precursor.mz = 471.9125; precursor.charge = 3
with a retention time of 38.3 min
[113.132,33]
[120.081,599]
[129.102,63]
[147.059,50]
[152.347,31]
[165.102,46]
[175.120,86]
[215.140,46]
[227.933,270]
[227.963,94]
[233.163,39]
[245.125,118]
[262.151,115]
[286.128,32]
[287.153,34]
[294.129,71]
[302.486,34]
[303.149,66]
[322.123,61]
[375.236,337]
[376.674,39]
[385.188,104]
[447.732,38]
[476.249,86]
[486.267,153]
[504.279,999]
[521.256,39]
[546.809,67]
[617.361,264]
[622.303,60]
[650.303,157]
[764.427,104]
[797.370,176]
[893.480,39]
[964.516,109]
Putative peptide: FC(pam)KAEFIEISR, probability 0.75; else other, probability 0.25
Observed mass: 1412.716 Da
Marked peaks: 120.08 immonium F; 175.12 y1; 245.13 y2-NH3; 262.15 y2; 294.13 a2; 303.15 internal C(pam)K; 322.12 b2; 375.24 y3; 476.25 internal KAEF; 486.27 y4-H2O; 504.28 y4; 521.26 b4; 546.81 y9++; 617.36 y5; 622.30 a5; 650.30 b5; 764.43 y6; 797.37 b6; 893.48 y7; 964.52 y8

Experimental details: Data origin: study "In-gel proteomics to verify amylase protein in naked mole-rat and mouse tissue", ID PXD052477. Species in the dataset: Mus musculus and Heterocephalus glaber. Recorded for this sample: extract: in-gel tryptic digest. The protease used was trypsin. Note that the data were acquired on Orbitrap Exploris 480 with HCD fragmentation.